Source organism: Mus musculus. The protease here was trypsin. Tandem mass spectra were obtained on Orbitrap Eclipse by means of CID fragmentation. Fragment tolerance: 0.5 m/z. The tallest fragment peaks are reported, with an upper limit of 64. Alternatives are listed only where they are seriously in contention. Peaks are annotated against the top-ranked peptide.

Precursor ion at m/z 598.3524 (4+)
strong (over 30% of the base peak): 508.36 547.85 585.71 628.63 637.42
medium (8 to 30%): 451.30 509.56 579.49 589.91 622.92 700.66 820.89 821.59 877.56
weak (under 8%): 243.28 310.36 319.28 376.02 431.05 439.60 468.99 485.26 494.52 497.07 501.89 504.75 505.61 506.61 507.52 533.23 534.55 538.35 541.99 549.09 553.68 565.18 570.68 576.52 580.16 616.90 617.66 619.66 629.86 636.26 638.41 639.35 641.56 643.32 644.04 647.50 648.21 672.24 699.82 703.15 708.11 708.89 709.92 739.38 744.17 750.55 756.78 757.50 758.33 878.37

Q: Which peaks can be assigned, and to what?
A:
mz,ion
451.30,y(1)
508.36,y(2)
637.42,y(3)
750.55,y(4)
579.49,b(5)++
820.89,b(9)++
877.56,b(10)++ or b(3)-H2O
509.56,y(2) isotope
638.41,y(3) isotope

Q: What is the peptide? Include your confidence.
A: [+304.2071]-K[+304.2071]GTDFQLNQLEGK[+304.2071] (very strong, 99%)

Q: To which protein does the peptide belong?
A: Serotransferrin (Tf, Q921I1), residues 122 to 134; number of other genes with the same peptide: 1.

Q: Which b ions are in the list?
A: b5 and b9.

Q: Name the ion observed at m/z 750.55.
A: The peak at m/z 750.55 is the ion y(4), which here means the last 4 residues (LEGK), charge 1+.